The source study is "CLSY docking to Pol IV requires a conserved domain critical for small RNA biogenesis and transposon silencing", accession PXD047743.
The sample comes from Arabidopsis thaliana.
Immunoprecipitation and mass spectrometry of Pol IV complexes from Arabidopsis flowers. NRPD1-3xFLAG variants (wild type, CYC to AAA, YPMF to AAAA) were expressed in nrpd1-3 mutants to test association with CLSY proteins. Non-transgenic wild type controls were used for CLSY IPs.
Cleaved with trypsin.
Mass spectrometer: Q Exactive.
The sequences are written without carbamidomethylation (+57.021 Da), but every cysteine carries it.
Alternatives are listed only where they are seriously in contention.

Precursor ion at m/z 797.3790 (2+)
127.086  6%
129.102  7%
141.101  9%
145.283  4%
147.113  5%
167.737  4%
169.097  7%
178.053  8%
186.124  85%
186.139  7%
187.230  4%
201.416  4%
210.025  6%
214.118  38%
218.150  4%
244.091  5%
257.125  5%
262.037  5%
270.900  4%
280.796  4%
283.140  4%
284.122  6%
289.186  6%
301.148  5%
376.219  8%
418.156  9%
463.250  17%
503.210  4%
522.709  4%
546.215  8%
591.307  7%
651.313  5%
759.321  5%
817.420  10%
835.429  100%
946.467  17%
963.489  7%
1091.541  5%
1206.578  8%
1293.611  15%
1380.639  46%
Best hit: NVSSDQQPFQSSAAK (prob. 99%)
PTMs: none | Calculated monoisotopic mass: 1592.7431 Da | Intensity explained: 83% | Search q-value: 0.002 | Precursor neutral mass: 1592.743 Da
Identified fragments:
127.086  6% [?]
129.102  7% [y1-H2O]
141.101  9% [?]
145.283  4% [?]
147.113  5% [y1]
167.737  4% [?]
169.097  7% [?]
178.053  8% [?]
186.124  85% [a2]
186.139  7% [?]
187.230  4% [?]
201.416  4% [?]
210.025  6% [?]
214.118  38% [b2]
218.150  4% [y2]
244.091  5% [int(DQ)]
257.125  5% [int(QQ)]
262.037  5% [?]
270.900  4% [?]
280.796  4% [?]
283.140  4% [b3-H2O]
284.122  6% [b3-NH3]
289.186  6% [y3]
301.148  5% [b3]
376.219  8% [y4]
418.156  9% [int(SSDQ)]
463.250  17% [y5]
503.210  4% [b5]
522.709  4% [?]
546.215  8% [?]
591.307  7% [y6]
651.313  5% [?]
759.321  5% [b7]
817.420  10% [y8-H2O]
835.429  100% [y8]
946.467  17% [y9-NH3]
963.489  7% [y9]
1091.541  5% [y10]
1206.578  8% [y11]
1293.611  15% [y12]
1380.639  46% [y13]